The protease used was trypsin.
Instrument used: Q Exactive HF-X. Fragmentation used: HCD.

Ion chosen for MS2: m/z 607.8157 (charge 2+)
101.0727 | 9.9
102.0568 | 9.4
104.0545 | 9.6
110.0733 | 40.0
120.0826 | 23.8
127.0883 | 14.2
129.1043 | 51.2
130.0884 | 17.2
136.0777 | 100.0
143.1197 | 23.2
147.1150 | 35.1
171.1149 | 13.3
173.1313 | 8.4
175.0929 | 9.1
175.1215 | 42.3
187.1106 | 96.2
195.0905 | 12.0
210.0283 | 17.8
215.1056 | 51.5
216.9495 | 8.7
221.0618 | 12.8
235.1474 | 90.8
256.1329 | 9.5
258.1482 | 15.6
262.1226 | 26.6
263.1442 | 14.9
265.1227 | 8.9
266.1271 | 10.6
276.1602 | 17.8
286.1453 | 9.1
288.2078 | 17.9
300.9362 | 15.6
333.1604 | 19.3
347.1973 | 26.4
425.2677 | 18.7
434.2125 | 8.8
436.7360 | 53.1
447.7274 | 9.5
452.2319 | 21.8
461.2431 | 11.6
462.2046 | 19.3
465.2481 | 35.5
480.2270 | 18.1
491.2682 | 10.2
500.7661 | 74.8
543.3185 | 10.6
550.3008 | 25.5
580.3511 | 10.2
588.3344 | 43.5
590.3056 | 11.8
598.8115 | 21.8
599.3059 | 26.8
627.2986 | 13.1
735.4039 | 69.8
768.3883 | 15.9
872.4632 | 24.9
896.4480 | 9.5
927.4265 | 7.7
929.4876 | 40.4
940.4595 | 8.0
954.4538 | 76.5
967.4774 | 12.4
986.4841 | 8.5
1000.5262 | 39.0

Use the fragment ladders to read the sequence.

For precursor m/z 607.8157 and charge 2+: neutral mass 1213.617 Da.

y ions read from the C-terminal end; the starting point is water plus a proton (19.018):
y1 175.1215: +156.1037 = R
y2 288.2078: +113.0863 = L/I
y3 425.2677: +137.0599 = H
y4 588.3344: +163.0667 = Y
y5 735.4039: +147.0695 = F
y6 872.4632: +137.0593 = H
y7 929.4876: +57.0244 = G
y8 1000.5262: +71.0386 = A
From the end of the y ladder to the whole peptide (MH+): 214.10 = a gap that fits D + V (order open)

In the b series, reading runs from the N-terminus and begins at a proton (1.007):
b2 215.1056: +214.0983 = a gap that fits D + V (order open)
b3 286.1453: +71.0397 = A
b5 480.2270: +194.0817 = a gap that fits G + H (order open)
b6 627.2986: +147.0716 = F
b8 927.4265: +300.1279 = a gap that fits H + Y, or N + W (order open)
Step from the final b ion to the whole peptide (MH+ - H2O): 269.19 = a gap that fits L/I + R (order open)

Reading, N- to C-terminus: (214.0983 Da)AGHFYHLR (unresolved stretches are given as masses). L stands for leucine or isoleucine, which have the same mass.

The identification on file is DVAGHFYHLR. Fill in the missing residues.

214.0983 = DV (calculated 214.095)
Its calculated mass is 1213.599 Da, and the precursor gives 1213.617.

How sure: confident
Fragment ions:
- 110.0733: imm. H
- 120.0826: imm. F
- 136.0777: imm. Y
- 143.1197: internal-VA-CO
- 171.1149: internal-VA
- 175.1215: y1
- 187.1106: a2
- 195.0905: internal-GH
- 215.1056: b2
- 258.1482: a3
- 266.1271: internal-AGH
- 286.1453: b3
- 288.2078: y2
- 425.2677: y3
- 436.7360: y6++
- 452.2319: a5
- 465.2481: y7++
- 480.2270: b5
- 500.7661: y8++
- 550.3008: y9++
- 588.3344: y4
- 598.8115: p-H2O++
- 599.3059: p-NH3++
- 627.2986: b6
- 735.4039: y5
- 872.4632: y6
- 927.4265: b8
- 929.4876: y7
- 1000.5262: y8